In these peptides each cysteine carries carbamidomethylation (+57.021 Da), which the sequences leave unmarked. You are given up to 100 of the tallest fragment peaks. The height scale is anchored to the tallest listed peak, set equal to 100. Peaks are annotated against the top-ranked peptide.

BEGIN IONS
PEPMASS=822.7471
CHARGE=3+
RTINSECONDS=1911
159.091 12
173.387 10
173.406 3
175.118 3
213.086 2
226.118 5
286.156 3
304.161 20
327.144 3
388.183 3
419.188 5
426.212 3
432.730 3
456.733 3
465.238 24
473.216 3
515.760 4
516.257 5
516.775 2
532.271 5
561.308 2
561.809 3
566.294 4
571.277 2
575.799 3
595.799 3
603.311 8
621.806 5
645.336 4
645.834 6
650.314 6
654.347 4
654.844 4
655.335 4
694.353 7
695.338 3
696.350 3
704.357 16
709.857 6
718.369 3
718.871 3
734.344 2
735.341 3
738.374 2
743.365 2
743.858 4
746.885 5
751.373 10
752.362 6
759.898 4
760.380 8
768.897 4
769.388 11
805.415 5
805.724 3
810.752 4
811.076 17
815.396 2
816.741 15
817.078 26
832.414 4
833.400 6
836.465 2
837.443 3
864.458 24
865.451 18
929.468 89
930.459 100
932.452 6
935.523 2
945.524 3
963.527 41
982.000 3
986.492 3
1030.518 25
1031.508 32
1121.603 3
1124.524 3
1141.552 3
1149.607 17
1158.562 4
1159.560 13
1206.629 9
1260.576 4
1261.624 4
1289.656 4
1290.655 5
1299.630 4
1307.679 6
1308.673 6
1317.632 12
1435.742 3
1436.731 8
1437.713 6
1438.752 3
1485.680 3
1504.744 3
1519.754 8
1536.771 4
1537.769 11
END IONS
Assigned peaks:
- 175.118: y1
- 304.161: y2
- 419.188: y3
- 532.271: y4
- 603.311: y5
- 704.357: y6
- 832.414: y7
- 929.468: y8
- 465.238: y8 2+
- 1030.518: y9
- 515.760: y9 2+
- 1159.560: y10
- 1317.632: y12
- 752.362: y13 2+
- 566.294: b5
- 694.353: b6
- 751.373: b7
- 864.458: b8
- 432.730: b8 2+
- 963.527: b9
- 1149.607: b10
- 1206.629: b11
- 1307.679: b12
- 654.347: b12 2+
- 1436.731: b13
- 1537.769: b14
- 769.388: b14 2+
- 815.396: y7-NH3
- 1141.552: y10-H2O
- 571.277: y10-H2O 2+
- 621.806: y11-H2O 2+
- 1299.630: y12-H2O
- 650.314: y12-H2O 2+
- 734.344: b7-NH3
- 945.524: b9-H2O
- 1289.656: b12-H2O
- 1290.655: b12-NH3
- 645.336: b12-H2O 2+
- 645.834: b12-NH3 2+
- 709.857: b13-H2O 2+
- 1519.754: b14-H2O
- 760.380: b14-H2O 2+
- 836.465: a8
- 816.741: p-H2O 3+
- 817.078: p-NH3 3+
- 226.118: internal PQ
- 286.156: internal VW
- 159.091: imm(W)
- 654.844: b12 2+ M+1
- 1308.673: b12 M+1
Proposed peptides: {"VTDLHQGIVWGTQ(deam)TPQTAIDER": "95%"}
PTMs: deamidation on Q13
Elemental formula: C107H168N30O37
Calculated mass: 2465.2187 Da
Precursor mass error: +0.3 ppm
Backbone bonds with an ion: 17 of 21
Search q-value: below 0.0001
Measured neutral mass: 2465.219 Da

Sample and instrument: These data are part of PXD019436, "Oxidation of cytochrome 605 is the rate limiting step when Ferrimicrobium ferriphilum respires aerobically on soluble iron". This one is from Ferrimicrobium acidiphilum DSM 19497. The study asks which respiratory proteins let the acidophilic actinobacterium Ferrimicrobium acidiphilum oxidise extracellular ferrous iron, combining in situ absorbance kinetics on intact cells with genomic and proteomic analysis. For the proteome, a single cell pellet was digested and fractionated offline into 12 fractions, each analysed by LC-MS/MS. Sample details: run type: fraction series; strain: DSM 19497; material: cells; fraction: basic reverse phase fraction 10. Protease: trypsin. Acquired on Orbitrap Fusion with HCD.